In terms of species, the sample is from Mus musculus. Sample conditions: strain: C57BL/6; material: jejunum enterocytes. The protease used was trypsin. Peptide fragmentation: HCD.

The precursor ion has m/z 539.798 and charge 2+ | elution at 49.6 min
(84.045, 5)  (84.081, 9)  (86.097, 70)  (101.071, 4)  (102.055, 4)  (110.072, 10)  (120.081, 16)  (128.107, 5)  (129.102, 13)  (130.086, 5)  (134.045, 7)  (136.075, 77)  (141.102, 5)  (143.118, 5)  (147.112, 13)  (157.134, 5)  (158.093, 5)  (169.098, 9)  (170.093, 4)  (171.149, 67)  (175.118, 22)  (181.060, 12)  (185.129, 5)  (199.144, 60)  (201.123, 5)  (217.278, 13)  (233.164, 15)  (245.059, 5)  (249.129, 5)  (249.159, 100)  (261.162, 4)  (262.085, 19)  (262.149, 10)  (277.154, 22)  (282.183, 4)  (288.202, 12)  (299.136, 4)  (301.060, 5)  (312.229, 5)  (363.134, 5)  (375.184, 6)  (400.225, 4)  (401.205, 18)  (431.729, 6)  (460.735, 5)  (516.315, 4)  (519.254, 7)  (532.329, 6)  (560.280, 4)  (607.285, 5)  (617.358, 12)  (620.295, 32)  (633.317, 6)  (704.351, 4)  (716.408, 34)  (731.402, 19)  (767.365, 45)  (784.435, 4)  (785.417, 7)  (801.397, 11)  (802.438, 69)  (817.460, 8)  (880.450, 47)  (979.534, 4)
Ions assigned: 175.118 y1, 262.149 y2, 519.254 y4, 620.295 y5, 767.365 y6, 880.450 y7, 979.534 y8, 199.144 b2, 312.229 b3, 817.460 b7, 158.093 y1-NH3, 375.184 y6-H2O++, 431.729 y7-H2O++, 171.149 a2, 84.045 immonium E-H2O, 86.097 immonium L/I, 101.071 immonium Q, 102.055 immonium E, 120.081 immonium F
Interpretation: VVIFTQESR
Certainty: firm
Runners-up: none found
Modified residues: none
Elemental formula: C48H79N13O15
Matched intensity: 41%